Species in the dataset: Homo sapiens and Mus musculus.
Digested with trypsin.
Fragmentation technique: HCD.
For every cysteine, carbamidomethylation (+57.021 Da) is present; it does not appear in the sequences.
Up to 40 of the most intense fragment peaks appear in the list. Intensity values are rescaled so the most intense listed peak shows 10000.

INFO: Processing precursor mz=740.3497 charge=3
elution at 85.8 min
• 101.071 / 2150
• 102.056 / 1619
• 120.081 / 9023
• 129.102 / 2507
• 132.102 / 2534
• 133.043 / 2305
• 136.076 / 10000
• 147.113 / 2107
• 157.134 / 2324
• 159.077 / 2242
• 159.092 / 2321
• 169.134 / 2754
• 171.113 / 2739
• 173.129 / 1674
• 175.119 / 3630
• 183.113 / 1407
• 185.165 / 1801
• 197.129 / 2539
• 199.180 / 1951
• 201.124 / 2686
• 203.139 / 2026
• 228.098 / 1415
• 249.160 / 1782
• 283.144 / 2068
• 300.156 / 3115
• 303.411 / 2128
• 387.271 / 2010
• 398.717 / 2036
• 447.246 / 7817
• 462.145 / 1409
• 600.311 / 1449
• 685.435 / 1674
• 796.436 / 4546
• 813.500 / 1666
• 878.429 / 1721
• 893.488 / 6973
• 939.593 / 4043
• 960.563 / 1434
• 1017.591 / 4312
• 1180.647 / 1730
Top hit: YLCWDVLCTDPPVVDNPR (possible, 60%)
Ions assigned: Imm-C(cam) = 133.043, Imm-Y = 136.076, Imm-W = 159.092, y_1 = 175.119, a_2 = 249.160, y_7(2+) = 398.717, y_8(2+) = 447.246, internal-CWD = 462.145, y_5 = 600.311, y_7 = 796.436, y_8 = 893.488